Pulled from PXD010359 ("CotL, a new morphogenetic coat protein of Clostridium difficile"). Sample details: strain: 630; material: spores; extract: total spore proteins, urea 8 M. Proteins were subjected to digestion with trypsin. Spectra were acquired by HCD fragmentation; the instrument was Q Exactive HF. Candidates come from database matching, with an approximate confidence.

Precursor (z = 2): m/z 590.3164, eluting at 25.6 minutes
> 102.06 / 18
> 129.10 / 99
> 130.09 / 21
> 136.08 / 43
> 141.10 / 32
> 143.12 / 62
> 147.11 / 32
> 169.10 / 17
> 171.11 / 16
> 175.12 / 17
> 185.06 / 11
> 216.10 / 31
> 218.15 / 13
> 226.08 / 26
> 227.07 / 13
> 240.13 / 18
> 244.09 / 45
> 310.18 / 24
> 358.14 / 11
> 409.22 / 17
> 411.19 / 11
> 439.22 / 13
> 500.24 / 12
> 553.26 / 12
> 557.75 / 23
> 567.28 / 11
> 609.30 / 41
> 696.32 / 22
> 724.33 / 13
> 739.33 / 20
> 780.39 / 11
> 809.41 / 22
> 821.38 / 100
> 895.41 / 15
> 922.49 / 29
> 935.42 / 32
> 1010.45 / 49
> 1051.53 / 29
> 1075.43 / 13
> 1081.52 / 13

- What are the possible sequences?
  KELIEQEYK
Estimated confidence: 99%

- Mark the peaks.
  - immonium E, 102.06
- y1-H2O+, 129.10
- y1-NH3+, 130.09
- immonium Y, 136.08
- y1+, 147.11
- b2-H2O+, 240.13
- y2+, 310.18
- y3+, 439.22
- int IEQE, 500.24
- y4+, 567.28
- y5+, 696.32
- y6+, 809.41
- y7+, 922.49
- y8+, 1051.53
Apparently also in the isolation window: NENPDAESFR (2+, m/z 589.76): y1+ 175.12, b2+ 244.09, b3+ 358.14, y3+ 409.22, y5+ 609.30, y6+ 724.33, y7+ 821.38, y8+ 935.42